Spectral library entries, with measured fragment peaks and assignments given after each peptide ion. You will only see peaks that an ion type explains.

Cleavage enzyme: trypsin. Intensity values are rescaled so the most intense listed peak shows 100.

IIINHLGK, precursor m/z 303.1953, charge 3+
129.101[54] [y1-H2O]
130.085[14] [y1-NH3]
147.113[22] [y1]
186.125[6] [y2-H2O]
199.181[82] [a2]
204.134[20] [y2]
252.112[54] [int. NH]
276.152[3] [y5-NH3++]
317.219[23] [y3]
365.193[64] [int. INH]
422.213[8] [int. NHLG]
436.266[5] [y4-H2O]
454.279[32] [y4]
478.281[14] [int. IINH]
551.294[27] [y5-NH3]
568.320[100] [y5]
664.378[10] [y6-NH3]
681.401[75] [y6]
Estimated probability: 99%